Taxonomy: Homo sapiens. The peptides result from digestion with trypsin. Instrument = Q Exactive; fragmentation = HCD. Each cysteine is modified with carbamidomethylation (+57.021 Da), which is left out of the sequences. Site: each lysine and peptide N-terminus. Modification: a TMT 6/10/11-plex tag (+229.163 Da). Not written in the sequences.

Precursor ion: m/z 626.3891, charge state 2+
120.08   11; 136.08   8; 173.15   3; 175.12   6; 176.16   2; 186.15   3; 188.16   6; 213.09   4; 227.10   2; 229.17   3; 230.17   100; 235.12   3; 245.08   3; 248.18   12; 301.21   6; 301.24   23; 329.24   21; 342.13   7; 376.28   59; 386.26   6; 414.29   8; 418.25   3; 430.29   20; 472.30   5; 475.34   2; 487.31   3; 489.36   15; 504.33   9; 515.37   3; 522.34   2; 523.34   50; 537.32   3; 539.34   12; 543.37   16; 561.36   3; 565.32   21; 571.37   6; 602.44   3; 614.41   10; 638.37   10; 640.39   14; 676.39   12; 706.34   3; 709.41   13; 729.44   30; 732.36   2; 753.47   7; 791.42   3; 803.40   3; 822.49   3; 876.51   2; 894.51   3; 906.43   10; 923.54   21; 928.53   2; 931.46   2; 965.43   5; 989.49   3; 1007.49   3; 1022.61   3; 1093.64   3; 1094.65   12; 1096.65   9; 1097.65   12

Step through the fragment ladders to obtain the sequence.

Taking the precursor at m/z 626.3891 with its charge of 2+, we get a neutral mass of 1250.764 Da.

We read the y series from the C-terminus, starting from water plus a proton (19.018):
y1 376.28: +357.26 = K(+229.16)
y2 523.34: +147.06 = F
y3 638.37: +115.03 = D
y4 709.41: +71.04 = A
y5 822.49: +113.08 = L/I
y6 923.54: +101.05 = T
Delta mass, final y ion to intact peptide (MH+): 328.23 = V with the terminal +229.16

Reading from the N-terminal end, the b series starts at a proton (1.007):
b1 329.24: +328.23 = V with the terminal +229.16
b2 430.29: +101.05 = T
b3 543.37: +113.08 = L/I
b4 614.41: +71.04 = A
b5 729.44: +115.03 = D
b6 876.51: +147.07 = F
From: last b ion; to: whole peptide (MH+ - H2O); difference: 357.25 = K(+229.16)

The peptide comes out as VTLADFK, calculated mass 1250.764 Da. The masses do not tell L from I, so that choice is not read from the ladders.

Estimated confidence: 99%
Matched peaks: 230.17 is whole tag, 376.28 is y1, 523.34 is y2, 729.44 is b5, 301.24 is a1, 329.24 is b1, 923.54 is y6, 430.29 is b2, 543.37 is b3, 709.41 is y4, 120.08 is imm(F), 614.41 is b4, 638.37 is y3, 822.49 is y5, 515.37 is a3, 876.51 is b6